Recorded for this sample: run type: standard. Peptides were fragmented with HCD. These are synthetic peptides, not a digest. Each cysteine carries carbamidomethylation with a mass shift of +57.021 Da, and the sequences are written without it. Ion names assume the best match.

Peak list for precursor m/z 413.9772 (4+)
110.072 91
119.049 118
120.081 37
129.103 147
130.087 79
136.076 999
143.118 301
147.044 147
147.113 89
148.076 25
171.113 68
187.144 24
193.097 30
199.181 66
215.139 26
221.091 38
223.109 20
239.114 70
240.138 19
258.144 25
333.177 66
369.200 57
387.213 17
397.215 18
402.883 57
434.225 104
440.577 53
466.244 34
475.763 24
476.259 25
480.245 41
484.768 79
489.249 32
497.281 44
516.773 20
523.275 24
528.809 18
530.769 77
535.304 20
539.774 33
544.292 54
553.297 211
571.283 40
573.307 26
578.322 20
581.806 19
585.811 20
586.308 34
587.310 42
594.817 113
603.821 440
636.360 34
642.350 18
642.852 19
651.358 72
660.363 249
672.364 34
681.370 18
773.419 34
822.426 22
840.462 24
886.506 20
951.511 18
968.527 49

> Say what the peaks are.
- 110.07: imm(H)
- 129.10: y1-H2O
- 130.09: y1-NH3
- 136.08: imm(Y)
- 143.12: int(GL-CO)
- 147.11: y1
- 171.11: int(GL)
- 187.14: int(IT-CO)
- 193.10: a2
- 215.14: int(IT)
- 221.09: b2
- 239.11: int(TH)
- 258.14: y2-H2O
- 333.18: y3
- 369.20: y9+++
- 402.88: y10+++
- 434.23: y4
- 440.58: y11+++
- 475.76: y8-H2O++
- 476.26: b8-H2O++
- 484.77: y8++
- 497.28: y13+++
- 523.28: int(THQR)
- 544.29: y9-H2O++
- 553.30: y9++
- 571.28: y5
- 594.82: y10-H2O++
- 603.82: y10++
- 651.36: y11-H2O++
- 660.36: y11++
- 840.46: y7
- 951.51: b8-H2O
- 968.53: y8

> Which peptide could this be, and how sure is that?
YGLITHQRIHTGEK, confident

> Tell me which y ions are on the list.
y1, y3, y4, y5, y7, y8, y9, y10, y11 and y13.